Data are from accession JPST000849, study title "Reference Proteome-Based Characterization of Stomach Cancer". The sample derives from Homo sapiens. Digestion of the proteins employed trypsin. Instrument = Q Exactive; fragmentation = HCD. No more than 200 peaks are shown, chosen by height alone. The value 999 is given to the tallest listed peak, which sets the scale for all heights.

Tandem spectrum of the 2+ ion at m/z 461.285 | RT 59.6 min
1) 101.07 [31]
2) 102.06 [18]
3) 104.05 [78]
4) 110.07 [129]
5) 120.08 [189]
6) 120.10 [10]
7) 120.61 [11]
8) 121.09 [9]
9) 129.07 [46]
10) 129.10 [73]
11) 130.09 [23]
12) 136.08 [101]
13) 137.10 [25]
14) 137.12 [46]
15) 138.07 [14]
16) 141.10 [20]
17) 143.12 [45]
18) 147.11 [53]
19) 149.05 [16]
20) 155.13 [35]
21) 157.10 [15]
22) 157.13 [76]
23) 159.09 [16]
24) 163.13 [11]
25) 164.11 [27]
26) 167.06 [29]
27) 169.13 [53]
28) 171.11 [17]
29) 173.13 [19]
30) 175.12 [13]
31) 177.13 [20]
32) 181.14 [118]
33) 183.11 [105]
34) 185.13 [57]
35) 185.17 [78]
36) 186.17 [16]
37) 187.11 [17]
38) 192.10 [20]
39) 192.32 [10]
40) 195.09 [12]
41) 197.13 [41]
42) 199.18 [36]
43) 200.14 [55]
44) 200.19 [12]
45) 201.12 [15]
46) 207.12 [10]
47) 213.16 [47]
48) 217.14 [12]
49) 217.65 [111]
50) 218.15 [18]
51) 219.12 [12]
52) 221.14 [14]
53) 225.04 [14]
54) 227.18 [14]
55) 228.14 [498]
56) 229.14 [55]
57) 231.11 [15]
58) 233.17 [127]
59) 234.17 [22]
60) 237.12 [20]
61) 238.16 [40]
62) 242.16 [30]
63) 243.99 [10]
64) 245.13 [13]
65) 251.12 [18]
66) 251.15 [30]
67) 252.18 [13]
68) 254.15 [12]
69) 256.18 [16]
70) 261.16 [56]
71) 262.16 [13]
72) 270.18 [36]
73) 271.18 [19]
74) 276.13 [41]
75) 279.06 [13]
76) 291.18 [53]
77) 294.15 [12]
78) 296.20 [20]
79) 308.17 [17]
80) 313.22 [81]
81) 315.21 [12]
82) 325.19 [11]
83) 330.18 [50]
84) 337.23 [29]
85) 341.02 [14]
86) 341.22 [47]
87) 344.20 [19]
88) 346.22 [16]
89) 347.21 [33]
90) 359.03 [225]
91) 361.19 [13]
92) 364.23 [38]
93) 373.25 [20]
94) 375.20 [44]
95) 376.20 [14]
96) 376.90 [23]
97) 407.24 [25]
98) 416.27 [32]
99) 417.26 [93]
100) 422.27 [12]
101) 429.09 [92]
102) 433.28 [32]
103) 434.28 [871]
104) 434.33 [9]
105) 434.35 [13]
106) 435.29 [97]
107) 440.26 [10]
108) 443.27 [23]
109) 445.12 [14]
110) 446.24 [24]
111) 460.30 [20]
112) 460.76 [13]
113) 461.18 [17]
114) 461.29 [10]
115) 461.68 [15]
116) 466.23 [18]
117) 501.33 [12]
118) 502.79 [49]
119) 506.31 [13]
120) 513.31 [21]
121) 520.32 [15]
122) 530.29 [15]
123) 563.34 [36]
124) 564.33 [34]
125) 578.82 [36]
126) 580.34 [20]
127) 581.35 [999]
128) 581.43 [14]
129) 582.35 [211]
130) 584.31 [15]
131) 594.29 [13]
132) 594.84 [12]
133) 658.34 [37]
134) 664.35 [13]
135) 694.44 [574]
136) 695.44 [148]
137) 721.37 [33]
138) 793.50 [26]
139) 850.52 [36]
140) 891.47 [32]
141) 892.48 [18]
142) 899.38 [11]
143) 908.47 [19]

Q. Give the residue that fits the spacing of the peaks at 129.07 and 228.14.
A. Gap: 99.07 | Match: valine (V) | Residue mass: 99.07

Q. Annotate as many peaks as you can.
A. 101.07 = a2+ | 120.08 = imm F | 121.09 = imm F iso1 | 129.07 = b2+ | 129.10 = internal GV-CO | 157.10 = internal GV | 163.13 = y1-H2O+ | 164.11 = y1-NH3+ | 169.13 = internal PV-CO | 181.14 = y1+ | 185.17 = internal VI-CO | 186.17 = internal VI-CO iso1 | 197.13 = internal PV | 200.14 = a3+ | 213.16 = internal VI | 217.14 = internal FP-CO | 217.65 = y4++ | 218.15 = y4++ iso1 | 221.14 = y2-NH3+ | 228.14 = b3+ | 229.14 = b3+ iso1 | 233.17 = internal IF-CO | 234.17 = internal IF-CO iso1 | 238.16 = y2+ | 245.13 = internal FP | 254.15 = internal PVG | 261.16 = internal IF | 262.16 = internal IF iso1 | 270.18 = internal GVI | 291.18 = y5++ | 313.22 = a4+ | 337.23 = y3+ | 341.22 = b4+ | 344.20 = internal FPV | 416.27 = y4-H2O+ | 417.26 = y4-NH3+ | 434.28 = y4+ | 435.29 = y4+ iso1 | 564.33 = y5-NH3+ | 581.35 = y5+ | 582.35 = y5+ iso1 | 694.44 = y6+ | 695.44 = y6+ iso1 | 793.50 = y7+

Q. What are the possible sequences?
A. AGVIFPVGR(+6.02)
How sure: high

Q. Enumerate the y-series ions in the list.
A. y1, y2, y3, y4, y5, y6 and y7.